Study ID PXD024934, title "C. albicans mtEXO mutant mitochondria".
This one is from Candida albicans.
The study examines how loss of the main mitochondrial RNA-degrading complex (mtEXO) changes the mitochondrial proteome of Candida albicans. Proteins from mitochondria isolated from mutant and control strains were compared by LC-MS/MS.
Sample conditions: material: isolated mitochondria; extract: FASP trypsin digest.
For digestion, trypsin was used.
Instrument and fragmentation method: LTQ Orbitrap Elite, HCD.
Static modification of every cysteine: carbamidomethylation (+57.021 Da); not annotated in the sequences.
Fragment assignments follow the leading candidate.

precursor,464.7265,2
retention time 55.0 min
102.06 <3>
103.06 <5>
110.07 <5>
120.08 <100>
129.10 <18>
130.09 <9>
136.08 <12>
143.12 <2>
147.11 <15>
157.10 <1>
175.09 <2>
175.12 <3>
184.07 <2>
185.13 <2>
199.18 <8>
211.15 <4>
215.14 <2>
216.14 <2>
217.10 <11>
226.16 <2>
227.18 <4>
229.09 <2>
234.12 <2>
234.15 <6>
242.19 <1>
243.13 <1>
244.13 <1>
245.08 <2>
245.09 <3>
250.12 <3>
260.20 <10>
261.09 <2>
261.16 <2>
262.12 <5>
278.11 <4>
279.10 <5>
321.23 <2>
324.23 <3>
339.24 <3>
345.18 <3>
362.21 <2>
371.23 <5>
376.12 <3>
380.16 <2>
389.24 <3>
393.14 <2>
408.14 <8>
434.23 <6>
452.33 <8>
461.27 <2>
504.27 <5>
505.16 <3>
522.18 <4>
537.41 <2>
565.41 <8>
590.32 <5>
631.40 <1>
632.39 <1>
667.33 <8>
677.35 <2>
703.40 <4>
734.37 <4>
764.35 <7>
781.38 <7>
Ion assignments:
- 147.11: y(1)
- 260.20: y(2)
- 389.24: y(3)
- 504.27: y(4)
- 667.33: y(5)
- 781.38: y(6)
- 262.12: b(2)
- 129.10: y(1)-H2O
- 130.09: y(1)-NH3
- 242.19: y(2)-H2O
- 371.23: y(3)-H2O
- 764.35: y(6)-NH3
- 245.09: b(2)-NH3
- 234.12: a(2)
- 215.14: int(EI-CO)
- 243.13: int(EI)
- 245.08: int(DE)
- 250.12: int(NY-CO)
- 278.11: int(NY)
- 279.10: int(YD)
- 393.14: int(NYD)
- 408.14: int(YDE)
- 522.18: int(NYDE)
- 102.06: Imm-E
- 120.08: Imm-F
- 136.08: Imm-Y
Sequence: FNYDEIK (prob. 0.99)
Mods: none
Formula: C43H61N9O14
Monoisotopic mass: 927.4338 Da
Intensity explained: 66%
Bond coverage: 6 of 6
From protein: RNA-binding protein RMD9, mitochondrial (RMD9, Q5A2V2)
Protein positions: 251-257
Measured neutral mass: 927.438 Da